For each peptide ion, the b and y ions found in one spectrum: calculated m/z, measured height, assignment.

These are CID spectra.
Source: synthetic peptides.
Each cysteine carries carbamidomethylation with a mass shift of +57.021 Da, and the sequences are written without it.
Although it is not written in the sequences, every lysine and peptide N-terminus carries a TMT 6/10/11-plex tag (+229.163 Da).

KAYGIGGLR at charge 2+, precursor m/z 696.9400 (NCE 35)
553.342, 100 "b7 2+"
609.884, 62 "b8 2+"
806.452, 62 "y8"
1218.761, 62 "b8"
587.428, 60 "b1"
524.831, 32 "b6 2+"
658.465, 31 "b2"
572.352, 27 "y6"
735.415, 25 "y7"
821.529, 25 "b3"
991.634, 24 "b5"
439.779, 21 "b4 2+"
496.321, 21 "b5 2+"
1105.677, 21 "b7"
878.550, 16 "b4"
402.246, 12 "y4"
1048.656, 8 "b6"
515.330, 6 "y5"
345.224, 5 "y3"
288.203, 2 "y2"
403.730, 2 "y8 2+"
368.211, 1 "y7 2+"

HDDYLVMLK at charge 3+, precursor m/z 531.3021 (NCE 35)
486.753, 100 "b6 2+"
376.276, 86 "y1"
552.273, 66 "b7 2+"
489.360, 61 "y2"
608.815, 53 "b8 2+"
620.400, 45 "y3"
437.219, 33 "b5 2+"
310.704, 17 "y3 2+"
873.430, 15 "b5"
972.499, 12 "b6"
360.238, 9 "y4 2+"
719.469, 9 "y4"
760.346, 4 "b4"
380.677, 3 "b4 2+"
245.184, 2 "y2 2+"
416.780, 2 "y5 2+"
498.312, 2 "y6 2+"
1103.539, 2 "b7"

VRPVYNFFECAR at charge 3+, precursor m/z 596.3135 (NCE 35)
691.377, 100 "b9 2+"
771.392, 57 "b10 2+"
553.321, 52 "b7 2+"
682.298, 52 "y5"
626.856, 43 "b8 2+"
535.229, 39 "y4"
806.911, 39 "b11 2+"
406.187, 35 "y3"
829.366, 35 "y6"
479.787, 30 "b6 2+"
943.409, 22 "y7"
582.393, 13 "b3"
422.766, 9 "b5 2+"
472.208, 9 "y7 2+"
729.851, 9 "y11 2+"
958.567, 9 "b6"
1106.472, 9 "y8"
1302.594, 9 "y10"
175.119, 4 "y1"
243.174, 4 "b2 2+"
329.239, 4 "b1"
415.187, 4 "y6 2+"
485.340, 4 "b2"
844.524, 4 "b5"
1105.636, 4 "b7"